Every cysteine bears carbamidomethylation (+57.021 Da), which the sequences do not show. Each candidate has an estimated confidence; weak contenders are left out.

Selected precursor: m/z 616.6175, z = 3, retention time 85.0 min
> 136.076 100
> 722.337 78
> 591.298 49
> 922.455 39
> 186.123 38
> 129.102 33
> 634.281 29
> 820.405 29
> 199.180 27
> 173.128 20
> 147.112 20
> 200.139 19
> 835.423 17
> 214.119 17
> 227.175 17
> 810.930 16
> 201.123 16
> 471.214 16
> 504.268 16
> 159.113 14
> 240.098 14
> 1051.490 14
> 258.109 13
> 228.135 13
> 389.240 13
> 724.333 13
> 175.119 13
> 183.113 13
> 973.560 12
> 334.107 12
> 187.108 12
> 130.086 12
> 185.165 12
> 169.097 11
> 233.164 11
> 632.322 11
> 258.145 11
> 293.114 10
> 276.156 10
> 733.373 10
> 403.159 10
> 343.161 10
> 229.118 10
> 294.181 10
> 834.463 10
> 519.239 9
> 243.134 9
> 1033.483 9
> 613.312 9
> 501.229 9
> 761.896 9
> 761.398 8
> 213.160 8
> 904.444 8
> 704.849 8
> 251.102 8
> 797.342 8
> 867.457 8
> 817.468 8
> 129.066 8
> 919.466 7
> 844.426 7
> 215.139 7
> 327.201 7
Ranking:
1. NVEQYYESLMSDLEK | 0.99
Modified residues: none
Monoisotopic mass: 1846.8295 Da
Matched intensity: 64%
Bond coverage: 13 of 14
Source protein: Microtubule-actin cross-linking factor 1 (A0A7M7Q4I4)
Residues: 658-672
Neutral mass: 1846.831 Da
What each peak is: y1-H2O at 129.10, y1-NH3 at 130.09, Y immonium at 136.08, y1 at 147.11, int SL-CO at 173.13, int SL-H2O at 183.11, a2 at 186.12, int SL at 201.12, b2 at 214.12, int LE-CO at 215.14, int VE at 229.12, int EQ-H2O at 240.10, int LE at 243.13, int EQ at 258.11, y2-H2O at 258.15, y2 at 276.16, int YE at 293.11, int MSD at 334.11, b3 at 343.16, y3 at 389.24, b4 at 471.21, y4 at 504.27, y5 at 591.30, b5 at 634.28, y6 at 722.34, b6 at 797.34, y7 at 835.42, y8-H2O at 904.44, y8 at 922.46, y9-H2O at 1033.48, y9 at 1051.49

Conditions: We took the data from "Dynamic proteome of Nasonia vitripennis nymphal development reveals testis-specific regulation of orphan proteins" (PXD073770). This one is from Nasonia vitripennis. Cleavage enzyme: trypsin. Which instrument? Q Exactive HF.